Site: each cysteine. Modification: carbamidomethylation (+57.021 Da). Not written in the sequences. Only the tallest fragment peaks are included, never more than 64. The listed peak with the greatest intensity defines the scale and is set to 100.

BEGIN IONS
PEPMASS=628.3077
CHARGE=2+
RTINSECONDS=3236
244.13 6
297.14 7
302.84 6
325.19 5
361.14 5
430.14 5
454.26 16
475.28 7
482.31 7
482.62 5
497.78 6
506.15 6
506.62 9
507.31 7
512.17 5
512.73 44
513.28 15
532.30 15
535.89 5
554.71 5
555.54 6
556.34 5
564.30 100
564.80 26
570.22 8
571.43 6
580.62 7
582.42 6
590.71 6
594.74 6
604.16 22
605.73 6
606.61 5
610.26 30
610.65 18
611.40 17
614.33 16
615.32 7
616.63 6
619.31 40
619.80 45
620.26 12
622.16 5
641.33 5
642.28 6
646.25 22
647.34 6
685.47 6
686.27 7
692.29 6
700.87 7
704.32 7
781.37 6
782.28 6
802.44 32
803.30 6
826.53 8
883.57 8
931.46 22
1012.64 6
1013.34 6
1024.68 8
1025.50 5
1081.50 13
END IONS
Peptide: GAPVEGVNGNWR - near certain
Matched intensity: 43%
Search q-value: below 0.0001
Protein match: RanBP2-type domain-containing protein (AB1Y20_010233, A0AB34K7E3)
Protein positions: 79-90
Fragment matches: a_4 at 297.14, b_4 at 325.19, y_2 at 361.14, b_5 at 454.26, y_3 at 475.28, y_4 at 532.30, y_10++ at 564.30, b_7 at 610.26, precursor-H2O++ at 619.80, y_5 at 646.25, y_5 13C at 647.34, b_9 at 781.37, y_7 at 802.44, y_7 13C at 803.30, y_8 at 931.46, b_11 at 1081.50

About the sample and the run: The biological source of the sample is Prymnesium parvum. Sample conditions: strain: 12B1; material: lyophilized cell pellet; extract: tryptic peptides (urea/SDS lysate). Protease for the digest: trypsin. Precursors were fragmented using CID; instrument: Orbitrap Fusion. Fragment masses are of low resolution, good to about 0.5 m/z.